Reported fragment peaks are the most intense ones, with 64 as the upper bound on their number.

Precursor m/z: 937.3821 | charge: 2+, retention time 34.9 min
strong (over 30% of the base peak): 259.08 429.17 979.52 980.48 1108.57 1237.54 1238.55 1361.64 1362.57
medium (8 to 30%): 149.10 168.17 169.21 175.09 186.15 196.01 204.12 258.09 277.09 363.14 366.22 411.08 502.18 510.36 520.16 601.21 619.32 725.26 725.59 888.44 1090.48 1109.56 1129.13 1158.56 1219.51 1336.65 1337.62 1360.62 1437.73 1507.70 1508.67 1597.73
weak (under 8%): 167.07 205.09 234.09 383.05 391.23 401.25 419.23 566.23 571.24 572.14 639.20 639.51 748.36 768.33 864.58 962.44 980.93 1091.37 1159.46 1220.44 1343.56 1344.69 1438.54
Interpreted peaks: y(1) = 175.09, y(3) = 363.14, y(4) = 510.36, y(5) = 639.51, y(6) = 768.33, y(8) = 979.52, y(9) = 1108.57, y(10) = 1237.54, y(11) = 1336.65, y(12) = 1437.73, y(13) = 1597.73, b(2) = 277.09, y(8)-NH3 = 962.44, y(9)-H2O = 1090.48, y(10)-H2O = 1219.51, b(2)-H2O = 259.08, b(3)-H2O = 419.23, b(4)-H2O = 520.16, b(5)-H2O = 619.32, b(6)-H2O = 748.36, y(8)+i = 980.48, y(9)-H2O+i = 1091.37, y(9)+i = 1109.56, y(10)-H2O+i = 1220.44, y(10)+i = 1238.55, y(11)+i = 1337.62, y(12)+i = 1438.54
Peptide call: EM(+15.99)C(+57.02)TVEEPNEEFTSR
Reliability: 99%
Next best: none found
Modified residues: oxidation on M2 and carbamidomethylation on C3
Matched intensity: 49%
Measured neutral mass: 1872.750 Da

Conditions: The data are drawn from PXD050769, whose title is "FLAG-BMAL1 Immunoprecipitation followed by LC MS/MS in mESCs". The sample material stems from Mus musculus. Experimental condition: strain: embryonic stem cells; material: nuclear extract; genotype: FLAG-BMAL1 expressing; treatment: anti-FLAG immunoprecipitation; extract: anti-FLAG pull-down, on-bead tryptic digest. Proteolysis was carried out with trypsin. MS instrument: LTQ Orbitrap | fragmentation: HCD. Fragments were measured at unit resolution, so match them within 0.5 m/z.